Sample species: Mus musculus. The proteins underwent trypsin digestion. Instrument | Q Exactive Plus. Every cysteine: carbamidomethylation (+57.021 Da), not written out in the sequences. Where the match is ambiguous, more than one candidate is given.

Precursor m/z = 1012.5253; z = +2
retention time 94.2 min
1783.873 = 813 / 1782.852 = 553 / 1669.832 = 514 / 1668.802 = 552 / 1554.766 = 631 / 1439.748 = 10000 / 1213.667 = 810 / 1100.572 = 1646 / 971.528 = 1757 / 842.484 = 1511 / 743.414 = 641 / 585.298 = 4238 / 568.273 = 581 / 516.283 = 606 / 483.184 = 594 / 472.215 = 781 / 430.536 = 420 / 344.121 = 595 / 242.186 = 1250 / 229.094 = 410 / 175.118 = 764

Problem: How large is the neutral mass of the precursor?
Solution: In daltons, 2023.036, from (m/z − 1.00728) × 2.

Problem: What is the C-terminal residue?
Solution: That is arginine (R).

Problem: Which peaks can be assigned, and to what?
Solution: 175.12 -> y1; 229.09 -> int. NN; 242.19 -> b2; 344.12 -> int. NND; 472.22 -> int. KNND; 516.28 -> y4; 568.27 -> b5-NH3; 585.30 -> b5; 743.41 -> y6; 842.48 -> y7; 971.53 -> y8; 1100.57 -> y9; 1213.67 -> y10; 1439.75 -> y12; 1554.77 -> y13; 1668.80 -> y14; 1782.85 -> y15

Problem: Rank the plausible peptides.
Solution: IKNNDPELEEVNLNNIR
Chance of being right: 0.99

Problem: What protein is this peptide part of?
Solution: Tropomodulin-1 (Tmod1, P49813), residues 190 to 206.